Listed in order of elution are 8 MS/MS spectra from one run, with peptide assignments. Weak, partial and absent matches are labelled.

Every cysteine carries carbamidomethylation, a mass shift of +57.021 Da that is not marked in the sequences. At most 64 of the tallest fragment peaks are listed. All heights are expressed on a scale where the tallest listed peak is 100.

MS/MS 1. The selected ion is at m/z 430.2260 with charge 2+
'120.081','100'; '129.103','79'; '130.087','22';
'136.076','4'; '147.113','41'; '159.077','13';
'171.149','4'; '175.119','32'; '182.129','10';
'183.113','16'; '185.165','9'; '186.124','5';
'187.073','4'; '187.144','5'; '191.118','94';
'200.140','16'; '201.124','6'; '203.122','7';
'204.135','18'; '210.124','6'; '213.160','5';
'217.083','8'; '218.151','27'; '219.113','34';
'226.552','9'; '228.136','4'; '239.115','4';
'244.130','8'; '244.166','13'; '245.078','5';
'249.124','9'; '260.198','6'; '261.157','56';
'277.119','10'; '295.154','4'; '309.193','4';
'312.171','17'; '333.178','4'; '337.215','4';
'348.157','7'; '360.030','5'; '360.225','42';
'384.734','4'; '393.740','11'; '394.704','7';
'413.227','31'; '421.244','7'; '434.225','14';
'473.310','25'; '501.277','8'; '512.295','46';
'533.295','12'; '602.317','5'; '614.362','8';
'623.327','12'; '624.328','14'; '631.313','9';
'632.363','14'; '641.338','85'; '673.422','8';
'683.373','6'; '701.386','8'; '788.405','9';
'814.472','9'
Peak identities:
ion	m/z
y1 +R	175.119
y3 +TH	413.227
y4 +V	512.295
y5 +E	641.338
y6 +F	788.405
y6++	394.704
b2 +AF	219.113
b3 +E	348.157
y2-NH3	295.154
y5-H2O	623.327
y5-H2O++	312.171
a2	191.118
internal VT-H2O	183.113
internal VT	201.124
internal TH	239.115
internal FE-CO	249.124
internal FE	277.119
imm(F)	120.081
Best hit: AFEVTHR
Match probability: 80%
Apparently also in the isolation window: VKKDETIIVGGK (3+), giving y1 147.113, y2 204.135, y3 261.157, y4 360.225, y5 473.310, b6 701.386, b7 814.472

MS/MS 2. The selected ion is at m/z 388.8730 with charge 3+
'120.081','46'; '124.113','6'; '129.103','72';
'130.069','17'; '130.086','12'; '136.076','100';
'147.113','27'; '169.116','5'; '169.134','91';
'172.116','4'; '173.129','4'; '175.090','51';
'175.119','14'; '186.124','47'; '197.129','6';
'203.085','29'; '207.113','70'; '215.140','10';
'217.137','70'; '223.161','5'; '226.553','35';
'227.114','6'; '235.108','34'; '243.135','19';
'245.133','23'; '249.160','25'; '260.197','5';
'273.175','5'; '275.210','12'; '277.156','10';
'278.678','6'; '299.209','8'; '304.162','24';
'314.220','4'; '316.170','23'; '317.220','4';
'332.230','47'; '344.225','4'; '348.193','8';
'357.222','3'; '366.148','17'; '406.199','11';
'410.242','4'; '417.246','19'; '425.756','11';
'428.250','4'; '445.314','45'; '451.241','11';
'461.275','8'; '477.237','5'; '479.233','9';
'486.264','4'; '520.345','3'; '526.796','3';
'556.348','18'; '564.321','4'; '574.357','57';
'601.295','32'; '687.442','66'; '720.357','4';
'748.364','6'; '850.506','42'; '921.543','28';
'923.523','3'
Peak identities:
ion	m/z
y1 +R	175.119
y2 +E	304.162
y3 +I	417.246
y4 +F	564.321
b3 +SRI	357.222
b4 +E	486.264
b5 +D	601.295
b6 +F	748.364
b2-NH3	227.114
imm(F)	120.081
Best hit: SRIEDFIER
Match probability: 75%
Apparently also in the isolation window: IMAYIEIGKK (3+), giving y1 147.113, b2 245.133, y2 275.210, b3 316.170, y3 332.230, y4 445.314, b4 479.233, y5 574.357, y6 687.442, y7 850.506, y8 921.543

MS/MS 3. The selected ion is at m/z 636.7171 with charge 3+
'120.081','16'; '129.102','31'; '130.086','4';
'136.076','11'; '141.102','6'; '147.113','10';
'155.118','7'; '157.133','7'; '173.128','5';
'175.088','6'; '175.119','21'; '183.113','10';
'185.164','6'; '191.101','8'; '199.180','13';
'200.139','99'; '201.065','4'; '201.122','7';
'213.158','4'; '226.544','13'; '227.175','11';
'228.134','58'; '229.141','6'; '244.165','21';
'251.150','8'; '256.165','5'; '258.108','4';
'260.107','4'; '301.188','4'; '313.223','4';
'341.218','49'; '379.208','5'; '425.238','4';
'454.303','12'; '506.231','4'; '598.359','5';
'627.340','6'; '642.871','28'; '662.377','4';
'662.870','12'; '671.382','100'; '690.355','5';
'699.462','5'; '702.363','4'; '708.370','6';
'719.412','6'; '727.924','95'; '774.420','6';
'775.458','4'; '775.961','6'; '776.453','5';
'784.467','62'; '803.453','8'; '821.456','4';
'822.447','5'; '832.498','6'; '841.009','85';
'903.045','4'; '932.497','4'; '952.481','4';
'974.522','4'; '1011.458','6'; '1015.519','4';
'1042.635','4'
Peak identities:
ion	m/z
y1 +R	175.119
y12++	642.871
y13++ +G	671.382
y14++ +I	727.924
y15++ +L	784.467
y16++ +L	841.009
b2 +NI	228.134
b3 +L	341.218
b4 +L	454.303
y13-H2O++	662.377
y13-NH3++	662.870
y14-NH3++	719.412
y15-H2O++	775.458
y16-NH3++	832.498
a2	200.139
a3	313.223
internal IL-CO	199.180
internal IL	227.175
y15-H2O++ isotope	775.961
Best hit: NILLIGPTGVGKTEIARR
Match probability: 90%
Mass error: -1.1 ppm | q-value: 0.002 | Protein: ATP-dependent protease ATPase subunit HslU (hslU, H9UA01) | Protein positions: 61-78 | Organism: Fervidobacterium pennivorans | Order taken from the database: N1-I2, P7-R17

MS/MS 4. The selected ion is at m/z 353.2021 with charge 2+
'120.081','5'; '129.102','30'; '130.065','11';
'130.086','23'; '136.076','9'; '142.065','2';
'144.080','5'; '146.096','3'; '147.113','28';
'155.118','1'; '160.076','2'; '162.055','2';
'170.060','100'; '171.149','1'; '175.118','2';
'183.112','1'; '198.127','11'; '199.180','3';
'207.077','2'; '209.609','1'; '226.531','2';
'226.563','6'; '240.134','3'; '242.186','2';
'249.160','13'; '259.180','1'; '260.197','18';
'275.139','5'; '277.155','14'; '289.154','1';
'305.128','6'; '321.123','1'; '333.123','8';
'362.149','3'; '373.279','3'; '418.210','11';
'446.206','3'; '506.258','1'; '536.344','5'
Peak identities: no assignments
Best hit: unidentified

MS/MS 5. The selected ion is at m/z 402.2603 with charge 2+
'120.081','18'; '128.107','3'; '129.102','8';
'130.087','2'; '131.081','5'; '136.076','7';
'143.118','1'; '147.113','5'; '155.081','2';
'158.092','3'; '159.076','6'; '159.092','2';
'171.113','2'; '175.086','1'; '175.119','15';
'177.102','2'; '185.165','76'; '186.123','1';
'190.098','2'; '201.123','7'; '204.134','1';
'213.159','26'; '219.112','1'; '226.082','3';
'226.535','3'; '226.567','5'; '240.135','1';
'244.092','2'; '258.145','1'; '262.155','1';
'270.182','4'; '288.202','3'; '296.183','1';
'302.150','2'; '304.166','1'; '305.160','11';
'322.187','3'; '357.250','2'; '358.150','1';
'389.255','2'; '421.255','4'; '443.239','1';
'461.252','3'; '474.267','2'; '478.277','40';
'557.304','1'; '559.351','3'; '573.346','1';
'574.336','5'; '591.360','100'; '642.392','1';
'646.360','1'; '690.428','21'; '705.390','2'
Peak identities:
ion	m/z
y1 +R	175.119
y2 +F	322.187
y3 +V	421.255
y4 +G	478.277
y5 +I	591.360
y5++	296.183
y6 +V	690.428
b2 +IV	213.159
y1-NH3	158.092
y2-NH3	305.160
y4-NH3	461.252
y5-NH3	574.336
a2	185.165
internal IG-CO	143.118
internal IG	171.113
internal VIG	270.182
internal GVF	304.166
imm(F)	120.081
Best hit: IVIGVFR
Match probability: 95%
Mass error: -0.6 ppm | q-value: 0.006 | Protein: 2-oxoacid:ferredoxin oxidoreductase, beta subunit (Ferpe_1137, H9UCJ5) | Protein positions: 245-251 | Organism: Fervidobacterium pennivorans | Order taken from the database: none

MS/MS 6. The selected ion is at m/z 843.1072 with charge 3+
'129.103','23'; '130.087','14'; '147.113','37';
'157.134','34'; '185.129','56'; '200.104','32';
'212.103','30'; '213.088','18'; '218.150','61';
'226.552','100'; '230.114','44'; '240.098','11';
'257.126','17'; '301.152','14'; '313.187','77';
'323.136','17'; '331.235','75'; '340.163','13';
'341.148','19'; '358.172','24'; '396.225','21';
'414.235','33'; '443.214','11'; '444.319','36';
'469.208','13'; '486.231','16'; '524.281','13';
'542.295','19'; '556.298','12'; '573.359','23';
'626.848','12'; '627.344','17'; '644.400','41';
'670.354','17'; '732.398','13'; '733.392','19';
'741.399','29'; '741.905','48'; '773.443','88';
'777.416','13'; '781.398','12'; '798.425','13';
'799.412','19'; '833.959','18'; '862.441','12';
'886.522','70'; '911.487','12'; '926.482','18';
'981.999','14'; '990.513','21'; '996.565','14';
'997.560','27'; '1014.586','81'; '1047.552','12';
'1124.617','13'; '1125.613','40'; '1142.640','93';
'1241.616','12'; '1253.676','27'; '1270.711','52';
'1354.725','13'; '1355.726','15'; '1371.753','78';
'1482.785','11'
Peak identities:
ion	m/z
y14++	862.441
y15++ +Q	926.482
y16++ +Q	990.513
y16-NH3++	981.999
Best hit: ISSFIQQNYKVEGELRTEVMR
Match probability: 60%
Apparently also in the isolation window: IAQTQQQIEAEILAK (2+), giving y1 147.113, b2 185.129, y2 218.150, b3 313.187, y3 331.235, b4 414.235, y4 444.319, b5 542.295, y5 573.359, y6 644.400, b6 670.354, y7 773.443, y8 886.522, y9 1014.586, y10 1142.640, y12 1371.753

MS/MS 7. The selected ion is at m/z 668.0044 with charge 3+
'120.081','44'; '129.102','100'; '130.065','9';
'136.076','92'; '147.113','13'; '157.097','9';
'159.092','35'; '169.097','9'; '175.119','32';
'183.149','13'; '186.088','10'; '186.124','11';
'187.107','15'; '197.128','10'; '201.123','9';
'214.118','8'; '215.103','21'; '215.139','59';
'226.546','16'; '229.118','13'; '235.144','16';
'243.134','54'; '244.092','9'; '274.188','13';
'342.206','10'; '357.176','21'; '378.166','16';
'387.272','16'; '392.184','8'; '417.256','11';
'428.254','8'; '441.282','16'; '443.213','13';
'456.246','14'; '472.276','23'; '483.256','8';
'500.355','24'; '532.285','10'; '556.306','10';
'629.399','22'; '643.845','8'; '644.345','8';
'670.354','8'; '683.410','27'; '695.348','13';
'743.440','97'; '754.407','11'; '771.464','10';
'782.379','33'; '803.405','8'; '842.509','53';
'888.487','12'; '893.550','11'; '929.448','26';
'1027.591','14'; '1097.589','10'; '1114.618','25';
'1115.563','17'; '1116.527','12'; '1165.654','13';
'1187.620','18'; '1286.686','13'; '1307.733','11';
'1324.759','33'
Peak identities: no assignments
Best hit: not identified

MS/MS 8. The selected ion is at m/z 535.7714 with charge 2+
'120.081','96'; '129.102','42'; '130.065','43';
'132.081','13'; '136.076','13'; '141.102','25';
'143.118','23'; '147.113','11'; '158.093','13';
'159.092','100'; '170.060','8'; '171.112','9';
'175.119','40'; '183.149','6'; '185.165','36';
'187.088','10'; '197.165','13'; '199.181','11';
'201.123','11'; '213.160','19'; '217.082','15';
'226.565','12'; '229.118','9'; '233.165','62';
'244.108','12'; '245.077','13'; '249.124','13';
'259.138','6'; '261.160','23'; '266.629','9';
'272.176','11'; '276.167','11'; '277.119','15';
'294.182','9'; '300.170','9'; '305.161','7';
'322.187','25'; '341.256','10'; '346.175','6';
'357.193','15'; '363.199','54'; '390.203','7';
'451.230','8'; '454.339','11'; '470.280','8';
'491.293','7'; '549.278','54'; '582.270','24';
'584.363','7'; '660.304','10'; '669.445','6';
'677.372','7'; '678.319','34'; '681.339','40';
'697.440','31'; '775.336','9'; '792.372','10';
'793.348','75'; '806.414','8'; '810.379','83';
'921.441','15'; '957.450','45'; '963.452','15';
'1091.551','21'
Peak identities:
ion	m/z
y1 +R	175.119
y2 +F	322.187
y3 +E	451.230
y4 +M	582.270
y5 +V	681.339
y6 +E	810.379
y7 +F	957.450
b2 +IF	261.160
b3 +E	390.203
y1-NH3	158.093
y2-NH3	305.161
y6-H2O	792.372
y6-NH3	793.348
a2	233.165
imm(F)	120.081
Best hit: IFEVMEFR
Match probability: 99%
Mass error: +1.5 ppm | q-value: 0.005 | Protein: Anti-sigma regulatory factor (Ser/Thr protein kinase) (Ferpe_1366, H9UD49) | Protein positions: 112-119 | Organism: Fervidobacterium pennivorans | Order taken from the database: none
Apparently also in the isolation window: KVIIWGIDEWSTR (3+), giving y2 276.167, b3 341.256, y3 363.199, b4 454.339, y4 549.278, y5 678.319, b6 697.440, y8 963.452

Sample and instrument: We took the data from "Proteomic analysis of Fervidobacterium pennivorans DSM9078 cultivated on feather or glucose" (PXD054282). Source organism: Fervidobacterium pennivorans DSM 9078. The sample: strain: DSM 9078; genome: CP003260. Proteins were proteolysed with trypsin. Instrument = Orbitrap Exploris 480.